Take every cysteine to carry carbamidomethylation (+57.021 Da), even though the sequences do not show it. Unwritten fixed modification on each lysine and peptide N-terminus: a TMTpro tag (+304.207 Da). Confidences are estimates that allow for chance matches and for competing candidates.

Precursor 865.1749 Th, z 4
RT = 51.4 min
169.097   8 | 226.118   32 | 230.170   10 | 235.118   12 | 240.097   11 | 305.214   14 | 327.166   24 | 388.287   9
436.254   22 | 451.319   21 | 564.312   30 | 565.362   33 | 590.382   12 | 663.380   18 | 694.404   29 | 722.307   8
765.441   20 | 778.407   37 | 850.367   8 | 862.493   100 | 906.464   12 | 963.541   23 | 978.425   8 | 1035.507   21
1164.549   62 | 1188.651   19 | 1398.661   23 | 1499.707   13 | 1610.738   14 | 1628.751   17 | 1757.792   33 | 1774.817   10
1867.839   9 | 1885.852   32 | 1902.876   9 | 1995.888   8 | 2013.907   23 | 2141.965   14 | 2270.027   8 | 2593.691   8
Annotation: 169.10 PA internal, 226.12 QP internal, 235.12 PH internal, 305.21 whole tag, 327.17 PQT internal, 436.25 b1, 451.32 y1, 564.31 b2, 565.36 y2, 663.38 b3, 694.40 y3, 722.31 PHTEEQ internal, 765.44 y4, 778.41 b4, 862.49 y5, 906.46 b5, 963.54 y6, 1035.51 b6, 1164.55 b7, 1188.65 y8, 1398.66 b9, 1499.71 b10, 1610.74 b11-H2O, 1628.75 b11, 1757.79 b12, 1867.84 b13-H2O, 1885.85 b13, 1995.89 b14-H2O, 2013.91 b14, 2141.97 b15, 2270.03 b16
Match: MQVDQEEPHTEEQQQQPQTPAENK (confidence 99%)
Elemental formula: C132[13C]14H231N37[15N]4O53S
Calculated monoisotopic mass: 3456.6713 Da
Mass error: -0.2 ppm
Bonds covered: 21 of 23
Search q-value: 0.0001
Protein match: Heat shock 70 kDa protein 4 (Hspa4, Q61316)
Location: 522-545
Precursor neutral mass: 3456.670 Da

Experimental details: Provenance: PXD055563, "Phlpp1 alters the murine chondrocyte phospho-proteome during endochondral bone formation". The origin of the sample is Mus musculus. Sample details: material: chondrocytes; extract: total protein (unenriched); fraction: 12. Protein cleavage by trypsin. Instrument = Orbitrap Fusion Lumos.